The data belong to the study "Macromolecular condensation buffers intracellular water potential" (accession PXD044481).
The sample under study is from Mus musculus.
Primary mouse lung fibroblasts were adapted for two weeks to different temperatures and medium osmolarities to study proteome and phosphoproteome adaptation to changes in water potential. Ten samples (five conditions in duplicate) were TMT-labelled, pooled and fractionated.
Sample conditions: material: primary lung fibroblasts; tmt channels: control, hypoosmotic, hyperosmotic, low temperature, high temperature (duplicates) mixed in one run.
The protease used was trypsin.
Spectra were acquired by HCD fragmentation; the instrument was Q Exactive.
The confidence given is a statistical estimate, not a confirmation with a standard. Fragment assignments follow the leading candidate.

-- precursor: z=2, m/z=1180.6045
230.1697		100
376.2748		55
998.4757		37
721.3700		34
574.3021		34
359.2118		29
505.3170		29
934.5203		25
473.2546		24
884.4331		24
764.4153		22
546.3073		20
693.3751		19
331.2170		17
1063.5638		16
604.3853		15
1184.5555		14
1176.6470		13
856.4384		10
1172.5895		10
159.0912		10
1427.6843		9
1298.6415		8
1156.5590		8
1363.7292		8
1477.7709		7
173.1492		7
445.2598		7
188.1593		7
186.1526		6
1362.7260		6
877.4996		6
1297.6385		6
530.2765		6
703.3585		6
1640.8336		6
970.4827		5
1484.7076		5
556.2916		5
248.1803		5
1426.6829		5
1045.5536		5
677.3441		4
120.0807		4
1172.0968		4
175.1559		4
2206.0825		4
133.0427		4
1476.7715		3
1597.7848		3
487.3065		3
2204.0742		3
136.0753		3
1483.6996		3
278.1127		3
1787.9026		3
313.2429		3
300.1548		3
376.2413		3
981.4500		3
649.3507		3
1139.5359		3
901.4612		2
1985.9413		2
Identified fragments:
- 376.2748: y(1) +K[TMT6plex]
- 505.3170: y(2) +E
- 604.3853: y(3) +V
- 764.4153: y(4) +C[Carbamidomethyl]
- 877.4996: y(5) +L
- 934.5203: y(6) +G
- 1063.5638: y(7) +E
- 1176.6470: y(8) +L
- 1362.7260: y(9) +W
- 1476.7715: y(10) +N
- 359.2118: b(1) +[TMT6plex]-E
- 473.2546: b(2) +N
- 574.3021: b(3) +T
- 721.3700: b(4) +F
- 884.4331: b(5) +Y
- 998.4757: b(6) +N
- 1184.5555: b(7) +W
- 1297.6385: b(8) +L
- 1426.6829: b(9) +E
- 1483.6996: b(10) +G
- 487.3065: y(2)-H2O
- 1045.5536: y(7)-H2O
- 556.2916: b(3)-H2O
- 703.3585: b(4)-H2O
- 981.4500: b(6)-NH3
- 331.2170: a(1)
- 445.2598: a(2)
- 546.3073: a(3)
- 693.3751: a(4)
- 856.4384: a(5)
- 970.4827: a(6)
- 1156.5590: a(7)
- 1172.0968: parent-NH3 2+
- 278.1127: YN internal
- 300.1548: LEG internal
- 120.0807: imm(F)
- 133.0427: imm(C(cam))
- 136.0753: imm(Y)
- 159.0912: imm(W)
- 230.1697: whole tag
- 1172.5895: parent-NH3 2+ M+1
- 1298.6415: b(8) M+1
- 1363.7292: y(9) M+1
- 1484.7076: b(10) M+1
Proposed sequence: [TMT6plex]-ENTFYNWLEGLC[Carbamidomethyl]VEK[TMT6plex]
Estimated confidence: 99%
Modifications: a TMT 6/10/11-plex tag on the N-terminus, carbamidomethylation on C12 and a TMT 6/10/11-plex tag on K15; Formula: C102[13C]8H164N22[15N]2O31S; Monoisotopic mass: 2359.1924 Da; Error: +0.9 ppm; Intensity explained: 88%; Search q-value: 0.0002; Taxon: Mus musculus; Order not fixed by the main ion series: none